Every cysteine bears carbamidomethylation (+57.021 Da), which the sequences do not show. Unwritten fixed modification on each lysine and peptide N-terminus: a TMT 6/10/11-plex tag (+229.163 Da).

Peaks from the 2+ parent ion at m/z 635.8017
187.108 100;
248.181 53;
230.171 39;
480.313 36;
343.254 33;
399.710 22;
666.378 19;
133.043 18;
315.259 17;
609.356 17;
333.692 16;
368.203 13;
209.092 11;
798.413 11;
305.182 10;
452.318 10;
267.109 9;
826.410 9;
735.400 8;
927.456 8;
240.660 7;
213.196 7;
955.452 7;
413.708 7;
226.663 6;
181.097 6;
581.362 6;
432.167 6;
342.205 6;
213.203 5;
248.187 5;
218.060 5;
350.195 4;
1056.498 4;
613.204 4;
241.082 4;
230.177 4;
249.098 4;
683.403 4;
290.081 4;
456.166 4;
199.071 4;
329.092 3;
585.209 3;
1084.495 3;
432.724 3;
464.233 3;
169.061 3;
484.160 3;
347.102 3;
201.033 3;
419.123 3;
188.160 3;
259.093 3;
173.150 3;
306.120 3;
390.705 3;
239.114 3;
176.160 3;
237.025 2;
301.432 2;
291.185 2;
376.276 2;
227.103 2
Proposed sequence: IHEGCEEPA (secure)
Modified residues: only the fixed ones
Precursor mass error: +2.0 ppm
Explained intensity: 66%
Bonds covered: 7 of 8
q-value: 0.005
Measured neutral mass: 1269.589 Da
Order taken from the database: P8-A9
Labelled peaks:
133.043 → imm C(cam)
187.108 → y2+
209.092 → int. EP-H2O
218.060 → int. GC
227.103 → int. EP
230.171 → tag ion
239.114 → int. HE-CO
241.082 → int. EE-H2O
249.098 → int. HE-H2O
259.093 → int. EE
267.109 → int. HE
290.081 → int. CE
315.259 → a1+
329.092 → int. EGC-H2O
333.692 → b4++
343.254 → b1+
347.102 → int. EGC
413.708 → b5++
419.123 → int. CEE
452.318 → a2+
480.313 → b2+
484.160 → int. HEGC
581.362 → a3+
609.356 → b3+
666.378 → b4+
798.413 → a5+
826.410 → b5+
927.456 → a6+
955.452 → b6+
1056.498 → a7+
1084.495 → b7+

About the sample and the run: Origin (species): Mus musculus. The sample: run type: fraction series; material: hippocampus; time: 12 months of age; extract: RIPA-insoluble fraction (8 M urea, 2% SDS); tmt mix: wild type and N40K transgenic; fraction: 34. The proteins underwent trypsin digestion. Acquisition: HCD on Q Exactive HF.